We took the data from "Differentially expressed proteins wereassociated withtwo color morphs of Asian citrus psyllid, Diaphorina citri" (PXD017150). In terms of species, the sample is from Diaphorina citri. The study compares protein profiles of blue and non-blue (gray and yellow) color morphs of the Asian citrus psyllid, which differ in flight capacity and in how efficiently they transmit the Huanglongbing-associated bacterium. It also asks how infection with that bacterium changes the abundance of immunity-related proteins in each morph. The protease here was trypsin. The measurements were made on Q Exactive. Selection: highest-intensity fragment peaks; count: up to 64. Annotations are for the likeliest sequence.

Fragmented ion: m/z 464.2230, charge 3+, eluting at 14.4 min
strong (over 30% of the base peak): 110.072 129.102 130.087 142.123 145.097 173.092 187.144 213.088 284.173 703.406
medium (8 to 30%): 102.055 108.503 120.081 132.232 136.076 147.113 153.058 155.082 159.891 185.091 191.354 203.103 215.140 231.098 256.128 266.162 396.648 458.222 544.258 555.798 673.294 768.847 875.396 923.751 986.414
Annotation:
imm. E 102.055
imm. H 110.072
y1-H2O 129.102
y1-NH3 130.087
y1 147.113
a2 187.144
b2 215.140
y2-H2O 266.162
y2 284.173
prec-H2O(3+) 458.222
y4 544.258
y5 673.294
y7 875.396
Interpretation: ITATETTEMEHK [99%]
Theoretical neutral mass: 1389.6446 Da
Precursor error: +1.8 ppm
Explained intensity: 50%
Bonds covered: 6 of 11
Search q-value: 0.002
Neutral mass: 1389.647 Da
Stretches of unproven order: I1-T2, A3-E5, M9-E10